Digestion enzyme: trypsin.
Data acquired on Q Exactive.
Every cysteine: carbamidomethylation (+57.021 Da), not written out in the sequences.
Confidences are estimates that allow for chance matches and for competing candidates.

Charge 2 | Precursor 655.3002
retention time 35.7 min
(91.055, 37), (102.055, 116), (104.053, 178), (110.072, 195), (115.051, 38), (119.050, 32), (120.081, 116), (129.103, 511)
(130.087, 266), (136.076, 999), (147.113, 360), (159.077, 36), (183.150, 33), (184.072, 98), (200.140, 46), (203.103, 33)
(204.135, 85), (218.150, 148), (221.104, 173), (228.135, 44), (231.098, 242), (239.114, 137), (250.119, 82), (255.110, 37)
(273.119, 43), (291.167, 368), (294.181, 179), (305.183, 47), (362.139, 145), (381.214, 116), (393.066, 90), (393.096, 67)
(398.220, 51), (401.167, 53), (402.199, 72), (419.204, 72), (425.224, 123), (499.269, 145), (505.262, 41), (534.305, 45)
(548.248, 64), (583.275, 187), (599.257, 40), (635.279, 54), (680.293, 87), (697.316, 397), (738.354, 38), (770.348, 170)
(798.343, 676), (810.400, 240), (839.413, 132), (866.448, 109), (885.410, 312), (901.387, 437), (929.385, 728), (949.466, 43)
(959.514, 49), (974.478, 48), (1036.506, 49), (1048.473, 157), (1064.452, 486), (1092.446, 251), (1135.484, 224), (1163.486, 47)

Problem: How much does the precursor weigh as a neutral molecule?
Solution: Taking the proton mass 1.00728 off the m/z and then multiplying by 2 gives 1308.586 Da.

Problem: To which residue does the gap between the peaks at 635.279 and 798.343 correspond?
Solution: Delta = 163.064; match: tyrosine (Y) (residue mass 163.063).

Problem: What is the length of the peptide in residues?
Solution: 10 residues.

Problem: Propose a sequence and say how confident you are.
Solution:
1. RFDESYMYAK: 99%

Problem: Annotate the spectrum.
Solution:
E immonium	102.055
M immonium	104.053
F immonium	120.081
y1-H2O	129.103
y1-NH3	130.087
Y immonium	136.076
y1	147.113
y2-H2O	200.140
y2	218.150
y3	381.214
b3	419.204
b4	548.248
b5	635.279
a6	770.348
b6	798.343
a7	901.387
b7	929.385
a8	1064.452
b8	1092.446
y9-H2O	1135.484
b9	1163.486

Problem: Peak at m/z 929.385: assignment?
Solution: The peak at m/z 929.385 is the ion b7, which here means the first 7 residues (RFDESYM), charge 1+.

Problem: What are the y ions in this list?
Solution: y1, y2 and y3.

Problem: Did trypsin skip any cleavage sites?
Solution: The sequence shows 1: after R1.

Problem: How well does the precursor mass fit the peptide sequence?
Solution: The calculated m/z equals 655.2977; accordingly, the error equals +3.8 ppm.